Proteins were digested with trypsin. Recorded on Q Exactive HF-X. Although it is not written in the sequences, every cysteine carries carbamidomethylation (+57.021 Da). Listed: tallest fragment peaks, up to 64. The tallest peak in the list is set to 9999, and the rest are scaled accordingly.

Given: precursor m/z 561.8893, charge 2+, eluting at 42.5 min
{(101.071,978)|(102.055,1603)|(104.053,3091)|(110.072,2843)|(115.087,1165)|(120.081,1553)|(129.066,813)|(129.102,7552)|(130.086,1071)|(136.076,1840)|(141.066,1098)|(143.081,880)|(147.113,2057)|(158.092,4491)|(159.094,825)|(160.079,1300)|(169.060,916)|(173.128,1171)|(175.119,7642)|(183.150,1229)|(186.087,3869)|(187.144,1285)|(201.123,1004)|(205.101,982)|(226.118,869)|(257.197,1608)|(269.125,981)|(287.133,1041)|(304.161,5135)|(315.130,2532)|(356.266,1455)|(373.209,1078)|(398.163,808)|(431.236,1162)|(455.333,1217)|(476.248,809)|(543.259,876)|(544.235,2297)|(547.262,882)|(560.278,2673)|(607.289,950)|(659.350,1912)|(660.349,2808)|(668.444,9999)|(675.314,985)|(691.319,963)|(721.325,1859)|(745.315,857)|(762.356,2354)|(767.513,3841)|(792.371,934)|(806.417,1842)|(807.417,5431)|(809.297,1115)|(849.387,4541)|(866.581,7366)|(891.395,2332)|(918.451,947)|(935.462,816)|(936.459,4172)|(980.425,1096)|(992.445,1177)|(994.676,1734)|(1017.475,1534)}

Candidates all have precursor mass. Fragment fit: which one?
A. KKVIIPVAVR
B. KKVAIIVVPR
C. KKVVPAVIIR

Option C: KKVVPAVIIR.

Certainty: 99%
Ions assigned:
175.119 → y1
668.444 → y6
767.513 → y7
866.581 → y8
994.676 → y9
257.197 → b2
356.266 → b3
455.333 → b4
158.092 → y1-NH3
159.094 → y1-NH3 13C
Likely co-fragmented peptide: NAEFVEQQR, 2+, precursor 560.77. Ions: b2 186.087, b3 315.130, y3 431.236, y4 560.278, y5 659.350, y6 806.417, y7 935.462